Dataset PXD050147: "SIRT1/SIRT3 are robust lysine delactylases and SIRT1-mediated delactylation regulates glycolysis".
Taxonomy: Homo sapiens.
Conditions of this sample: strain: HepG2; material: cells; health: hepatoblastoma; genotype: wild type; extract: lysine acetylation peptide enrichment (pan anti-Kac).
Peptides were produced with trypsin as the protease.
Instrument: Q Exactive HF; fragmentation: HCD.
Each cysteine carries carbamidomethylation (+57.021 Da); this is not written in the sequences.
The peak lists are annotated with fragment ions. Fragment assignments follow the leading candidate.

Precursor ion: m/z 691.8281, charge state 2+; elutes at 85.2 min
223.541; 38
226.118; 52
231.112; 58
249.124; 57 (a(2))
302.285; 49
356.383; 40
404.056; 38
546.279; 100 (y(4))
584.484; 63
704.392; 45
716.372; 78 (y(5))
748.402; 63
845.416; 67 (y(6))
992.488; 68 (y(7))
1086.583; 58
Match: EFNFEK[+42.0106]WNAR (fairly high)
Formula: C64H87N17O18
Calculated mass: 1381.6415 Da
Mass error: +0.1 ppm
Matched intensity: 42%
Bond coverage: 4 of 9
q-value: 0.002
Protein: General transcription factor II-I (GTF2I, P78347)
Location: 348-357
Species: Homo sapiens
Measured neutral mass: 1381.642 Da